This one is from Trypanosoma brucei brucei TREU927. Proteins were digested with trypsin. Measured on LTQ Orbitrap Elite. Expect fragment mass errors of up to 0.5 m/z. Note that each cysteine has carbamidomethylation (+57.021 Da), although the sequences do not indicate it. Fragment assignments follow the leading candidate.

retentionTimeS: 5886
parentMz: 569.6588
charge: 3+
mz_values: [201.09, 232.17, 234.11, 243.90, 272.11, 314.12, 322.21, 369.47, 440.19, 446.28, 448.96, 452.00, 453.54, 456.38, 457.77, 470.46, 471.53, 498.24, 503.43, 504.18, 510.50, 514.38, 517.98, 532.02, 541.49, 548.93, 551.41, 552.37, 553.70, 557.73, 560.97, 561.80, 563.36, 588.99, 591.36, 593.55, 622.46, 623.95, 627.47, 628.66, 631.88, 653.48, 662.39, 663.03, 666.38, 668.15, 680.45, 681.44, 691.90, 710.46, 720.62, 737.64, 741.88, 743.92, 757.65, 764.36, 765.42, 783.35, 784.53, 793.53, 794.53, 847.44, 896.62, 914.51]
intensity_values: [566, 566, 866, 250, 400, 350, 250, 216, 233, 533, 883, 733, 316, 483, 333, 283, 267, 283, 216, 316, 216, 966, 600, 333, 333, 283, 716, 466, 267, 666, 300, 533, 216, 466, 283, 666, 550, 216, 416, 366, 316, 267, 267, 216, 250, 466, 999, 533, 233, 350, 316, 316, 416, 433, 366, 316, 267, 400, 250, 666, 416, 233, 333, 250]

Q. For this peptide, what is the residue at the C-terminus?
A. Residue: lysine (K).

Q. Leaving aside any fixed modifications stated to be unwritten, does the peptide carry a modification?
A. None to report.

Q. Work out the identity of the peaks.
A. 234.11 is y2, 446.28 is y4, 593.55 is y5, 680.45 is y6, 793.53 is y7, 201.09 is b2, 272.11 is b3, 627.47 is b6, 914.51 is b9, 457.77 is b9++, 557.73 is b11++, 737.64 is b14++, 548.93 is b11-H2O++, 514.38 is b5 or b10++, 681.44 is y6 isotope, 794.53 is y7 isotope

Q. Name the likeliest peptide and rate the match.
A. AEALELSSIISFVLSK
ID confidence: 99%

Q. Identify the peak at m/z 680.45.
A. Assignment for m/z 680.45: y6, i.e. the last 6 residues (SFVLSK), charge 1+.

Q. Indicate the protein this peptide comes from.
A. RNA editing complex protein MP46 (Tb11.02.0490, Q386L2), residues 182 to 197.

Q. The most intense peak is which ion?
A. m/z 680.45 is y6: the last 6 residues (SFVLSK), charge 1+.

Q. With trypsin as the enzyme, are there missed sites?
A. There are none.